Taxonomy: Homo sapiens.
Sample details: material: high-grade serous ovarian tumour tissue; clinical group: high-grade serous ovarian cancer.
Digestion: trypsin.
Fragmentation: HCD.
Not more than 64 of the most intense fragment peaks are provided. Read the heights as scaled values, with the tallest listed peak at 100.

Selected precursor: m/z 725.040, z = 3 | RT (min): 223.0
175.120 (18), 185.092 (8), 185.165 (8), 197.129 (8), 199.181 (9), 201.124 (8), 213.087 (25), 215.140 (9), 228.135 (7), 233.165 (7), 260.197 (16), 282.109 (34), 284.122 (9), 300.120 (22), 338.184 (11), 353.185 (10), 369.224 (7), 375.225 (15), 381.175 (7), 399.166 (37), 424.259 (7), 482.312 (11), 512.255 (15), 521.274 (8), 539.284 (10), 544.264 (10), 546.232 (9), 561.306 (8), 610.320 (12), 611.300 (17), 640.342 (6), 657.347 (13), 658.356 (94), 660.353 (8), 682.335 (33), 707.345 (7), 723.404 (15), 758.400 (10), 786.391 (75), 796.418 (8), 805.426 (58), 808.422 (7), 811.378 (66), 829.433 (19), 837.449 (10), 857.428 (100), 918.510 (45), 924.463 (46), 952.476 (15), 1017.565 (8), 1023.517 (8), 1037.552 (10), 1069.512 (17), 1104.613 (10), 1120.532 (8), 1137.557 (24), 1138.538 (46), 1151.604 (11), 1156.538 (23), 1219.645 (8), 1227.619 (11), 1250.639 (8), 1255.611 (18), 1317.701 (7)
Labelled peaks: 260.197 = y2 +LK, 375.225 = y3 +D, 561.306 = y4 +W, 658.356 = y5 +P, 805.426 = y6 +F, 918.510 = y7 +L, 1104.613 = y9 +SV, 1219.645 = y10 +D, 610.320 = y10 2+, 544.264 = b4, 657.347 = b5 +L, 786.391 = b6 +E, 857.428 = b7 +A, 1069.512 = b9 +PD, 1156.538 = b10 +S, 1255.611 = b11 +V, 640.342 = y5-H2O, 1138.538 = b10-H2O, 758.400 = a6, 829.433 = a7, 1227.619 = a11, 185.092 = int PD-CO, 201.124 = int SL, 213.087 = int PD, 282.109 = int PDS-H2O, 300.120 = int PDS, 399.166 = int PWD, 512.255 = int PWDL, 546.232 = int FPWD
Rank 1: RWNSLEAPDSVLFPWDLK - 99%
Chemical formula: C102H149N25O28
Theoretical neutral mass: 2172.1004 Da
Matched intensity: 63%
Organism: Homo sapiens
Observed mass: 2172.098 Da